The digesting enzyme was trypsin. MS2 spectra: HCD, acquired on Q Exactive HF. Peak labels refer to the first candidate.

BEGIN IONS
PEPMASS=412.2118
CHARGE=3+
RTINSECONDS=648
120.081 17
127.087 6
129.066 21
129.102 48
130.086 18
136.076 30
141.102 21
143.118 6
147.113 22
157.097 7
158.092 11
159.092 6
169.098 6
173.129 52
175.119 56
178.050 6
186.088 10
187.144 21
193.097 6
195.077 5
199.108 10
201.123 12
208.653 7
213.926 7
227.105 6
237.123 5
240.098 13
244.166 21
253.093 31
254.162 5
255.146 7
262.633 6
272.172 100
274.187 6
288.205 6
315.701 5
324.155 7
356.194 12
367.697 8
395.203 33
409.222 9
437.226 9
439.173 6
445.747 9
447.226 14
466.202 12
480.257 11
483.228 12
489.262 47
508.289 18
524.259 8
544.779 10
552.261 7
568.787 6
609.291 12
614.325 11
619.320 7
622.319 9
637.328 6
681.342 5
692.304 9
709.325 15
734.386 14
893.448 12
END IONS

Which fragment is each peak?
136.076 Y immonium, 158.092 y1-NH3, 175.119 y1, 240.098 b2-H2O, 367.697 y6++, 395.203 y3, 445.747 y7++, 480.257 y8-H2O++, 483.228 b4-H2O, 489.262 y8++, 508.289 y4, 544.779 y9-NH3++, 619.320 y5-H2O, 637.328 y5, 709.325 b6-H2O, 734.386 y6

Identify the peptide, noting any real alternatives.
EQSRPELGYR - high

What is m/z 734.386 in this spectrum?
The peak at m/z 734.386 is the ion y6, which here means the last 6 residues (PELGYR), charge 1+.